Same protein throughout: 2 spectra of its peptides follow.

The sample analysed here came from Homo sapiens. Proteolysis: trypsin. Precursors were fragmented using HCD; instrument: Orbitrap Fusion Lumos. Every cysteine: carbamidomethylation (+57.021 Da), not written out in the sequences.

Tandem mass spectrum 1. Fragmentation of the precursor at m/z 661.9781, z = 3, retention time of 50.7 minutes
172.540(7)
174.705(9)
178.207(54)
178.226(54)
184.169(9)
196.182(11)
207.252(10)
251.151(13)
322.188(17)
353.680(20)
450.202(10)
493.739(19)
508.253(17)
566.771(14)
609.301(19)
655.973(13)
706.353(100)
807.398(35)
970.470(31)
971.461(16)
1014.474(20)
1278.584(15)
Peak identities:
- b2, 251.151
- y2, 322.188
- y6++, 353.680
- y4, 508.253
- y5, 609.301
- precursor-H2O+++, 655.973
- y6, 706.353
- y7, 807.398
- y8, 970.470
- b7, 1014.474
- b9, 1278.584
Putative peptide: HIK[+114.0429]ENDYYTPTGEFR
Confidence in the match: secure
Could also be: nothing close

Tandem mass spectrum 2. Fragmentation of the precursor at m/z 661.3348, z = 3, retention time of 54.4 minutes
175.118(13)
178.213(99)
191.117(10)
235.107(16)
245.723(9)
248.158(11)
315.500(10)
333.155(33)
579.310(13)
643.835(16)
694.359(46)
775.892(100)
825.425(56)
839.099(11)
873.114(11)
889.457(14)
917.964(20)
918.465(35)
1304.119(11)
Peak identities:
- y1, 175.118
- b3, 333.155
- y9++, 579.310
- y10++, 643.835
- y11++, 694.359
- y12++, 775.892
- y13++, 825.425
- y14++, 889.457
- y15++, 917.964
- y15++ 13C, 918.465
Putative peptide: FGQVYTEAK[+114.0429]RPPGFDR
Confidence in the match: secure
Could also be: nothing close

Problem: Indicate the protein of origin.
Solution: Dolichyl-diphosphooligosaccharide--protein glycosyltransferase subunit STT3A (STT3A, P46977).

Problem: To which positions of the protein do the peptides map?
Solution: HIKENDYYTPTGEFR (611-625), FGQVYTEAKRPPGFDR (647-662).

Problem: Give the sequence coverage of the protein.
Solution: Coverage: 31 of 705 residues, 4%.